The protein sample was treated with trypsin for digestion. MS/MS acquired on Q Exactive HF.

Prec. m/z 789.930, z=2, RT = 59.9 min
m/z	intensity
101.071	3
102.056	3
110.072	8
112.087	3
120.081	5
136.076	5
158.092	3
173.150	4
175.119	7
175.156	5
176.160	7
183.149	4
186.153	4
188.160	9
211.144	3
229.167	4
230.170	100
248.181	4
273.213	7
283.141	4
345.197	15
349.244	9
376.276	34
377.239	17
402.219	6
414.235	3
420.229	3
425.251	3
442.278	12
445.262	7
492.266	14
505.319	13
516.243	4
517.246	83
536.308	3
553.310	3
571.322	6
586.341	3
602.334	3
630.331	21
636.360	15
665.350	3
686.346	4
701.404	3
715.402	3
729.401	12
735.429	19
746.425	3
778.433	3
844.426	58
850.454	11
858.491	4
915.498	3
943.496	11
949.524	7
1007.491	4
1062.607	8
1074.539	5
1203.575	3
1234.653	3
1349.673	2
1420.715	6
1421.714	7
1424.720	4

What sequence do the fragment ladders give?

The uncharged mass of the precursor at m/z 789.930 (2+) is 1577.845 Da.

y ions, from the C-terminus, starting at water plus a proton (19.018):
y1 376.276: +357.258 = K(+229.16)
y2 505.319: +129.043 = E
y3 636.360: +131.041 = M
y4 735.429: +99.069 = V
y5 850.454: +115.025 = D
y6 949.524: +99.070 = V
y7 1062.607: +113.083 = L/I
y9 1234.653: +172.046 = perhaps D + G (order unknown)
Beyond the last y ion, up to the whole peptide (MH+): 344.20 = D with the terminal +229.16

Start at 1.007 (a proton) and follow the b series from the N-terminus:
b1 345.197: +344.190 = D with the terminal +229.16
b2 402.219: +57.022 = G
b3 517.246: +115.027 = D
b4 630.331: +113.085 = L/I
b5 729.401: +99.070 = V
b6 844.426: +115.025 = D
b7 943.496: +99.070 = V
b8 1074.539: +131.043 = M
b9 1203.575: +129.036 = E
Going from the last b ion to the whole peptide (MH+ minus water): 357.27 = K(+229.16)

With a calculated mass of 1577.838 Da, [+229.1629]-DGDIVDVMEK[+229.1629] is the matched peptide. The ladders do not distinguish L from I.

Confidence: high
Peak assignments: 230.17 is tag ion, 517.25 is b(3), 844.43 is b(6), 376.28 is y(1), 630.33 is b(4), 735.43 is y(4), 345.20 is b(1), 636.36 is y(3), 505.32 is y(2), 729.40 is b(5), 943.50 is b(7), 850.45 is y(5), 1062.61 is y(7), 949.52 is y(6), 402.22 is b(2), 1074.54 is b(8), 1234.65 is y(9), 701.40 is a(5), 915.50 is a(7), 102.06 is imm E, 602.33 is a(4), 1203.58 is b(9)